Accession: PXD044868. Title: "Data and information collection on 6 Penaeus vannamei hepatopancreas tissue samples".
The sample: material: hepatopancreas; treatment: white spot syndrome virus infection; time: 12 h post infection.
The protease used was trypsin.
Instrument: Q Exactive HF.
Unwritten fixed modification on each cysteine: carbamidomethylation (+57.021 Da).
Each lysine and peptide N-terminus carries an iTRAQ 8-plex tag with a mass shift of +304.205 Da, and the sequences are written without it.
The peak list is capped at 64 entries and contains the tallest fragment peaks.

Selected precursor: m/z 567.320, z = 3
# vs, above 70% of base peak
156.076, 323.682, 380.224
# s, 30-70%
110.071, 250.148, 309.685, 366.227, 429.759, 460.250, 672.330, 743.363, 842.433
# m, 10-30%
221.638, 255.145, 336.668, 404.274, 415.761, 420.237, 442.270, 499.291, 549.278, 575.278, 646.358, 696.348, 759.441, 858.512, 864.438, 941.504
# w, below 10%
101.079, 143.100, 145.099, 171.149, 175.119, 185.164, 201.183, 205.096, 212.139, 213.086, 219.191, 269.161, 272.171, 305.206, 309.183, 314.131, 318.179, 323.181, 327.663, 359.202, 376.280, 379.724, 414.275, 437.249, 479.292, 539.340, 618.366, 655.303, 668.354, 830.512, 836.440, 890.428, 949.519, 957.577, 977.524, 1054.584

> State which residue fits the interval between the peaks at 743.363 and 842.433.
Subtraction gives 99.070, which matches the residue mass of valine (V) (99.068).

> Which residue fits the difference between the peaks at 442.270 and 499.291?
The gap comes to 57.021. The residue that fits is glycine (G), residue mass 57.021.

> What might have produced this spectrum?
HGFLVVAPDTSPR
Match confidence: 99%

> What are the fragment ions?
- Imm-H, 110.071
- y1, 175.119
- internal-GF, 205.096
- internal-PD, 213.086
- b1²⁺, 221.638
- b2²⁺, 250.148
- y2-NH3, 255.145
- y2, 272.171
- internal-PDT, 314.131
- internal-GFL, 318.179
- b3²⁺, 323.682
- y6-H2O²⁺, 327.663
- y6²⁺, 336.668
- y3, 359.202
- b4²⁺, 380.224
- a1, 414.275
- b5²⁺, 429.759
- b1, 442.270
- y4, 460.250
- b6²⁺, 479.292
- b2, 499.291
- y5, 575.278
- a3, 618.366
- b3, 646.358
- y6-NH3, 655.303
- y6, 672.330
- y7, 743.363
- b4, 759.441
- a5, 830.512
- y8, 842.433
- b5, 858.512
- y9, 941.504
- b6, 957.577
- y10, 1054.584

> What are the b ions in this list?
b1, b2, b3, b4, b5 and b6.